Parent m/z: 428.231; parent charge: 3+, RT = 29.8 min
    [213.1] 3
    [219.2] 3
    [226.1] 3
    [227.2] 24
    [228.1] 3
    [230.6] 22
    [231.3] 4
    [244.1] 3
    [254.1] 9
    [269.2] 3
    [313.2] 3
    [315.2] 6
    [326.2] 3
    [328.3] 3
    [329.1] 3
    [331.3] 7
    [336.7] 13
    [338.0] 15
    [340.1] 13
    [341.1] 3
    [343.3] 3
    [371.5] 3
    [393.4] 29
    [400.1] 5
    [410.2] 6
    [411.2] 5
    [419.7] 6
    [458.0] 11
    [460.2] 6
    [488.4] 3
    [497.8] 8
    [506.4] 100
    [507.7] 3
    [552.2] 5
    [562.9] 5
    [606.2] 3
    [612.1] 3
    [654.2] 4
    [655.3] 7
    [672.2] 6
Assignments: 331.3: y2 +RR; 460.2: y3 +E; 230.6: y3²⁺; 672.2: y5 +PD; 336.7: y5²⁺; 393.4: y6²⁺ +L; 458.0: y7²⁺ +E; 506.4: y8²⁺ +P; 338.0: y8³⁺; 562.9: y9²⁺ +I; 606.2: y10²⁺ +S; 254.1: b3-H2O; 244.1: a3
Candidate sequences:
1) ASIPELPDERR (prob. 99%)
Modified residues: none
Molecular formula: C54H91N17O19
Monoisotopic mass: 1281.6677 Da
Matched intensity: 63%
Cleavages seen: 8 of 10
Order taken from the database: P7-D8

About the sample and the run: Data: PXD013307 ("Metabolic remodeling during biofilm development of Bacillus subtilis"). The origin of the sample is Bacillus subtilis subsp. subtilis NCIB 3610 = ATCC 6051 = DSM 10. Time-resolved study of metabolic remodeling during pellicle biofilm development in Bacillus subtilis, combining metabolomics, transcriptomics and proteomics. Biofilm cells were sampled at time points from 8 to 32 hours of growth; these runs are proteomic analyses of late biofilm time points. Sample conditions: strain: NCIB 3610; material: pellicle biofilm cells; time: 28 h. Digestion: trypsin. The data were collected using HCD fragmentation. Fragments were measured at unit resolution, so match them within 0.5 m/z.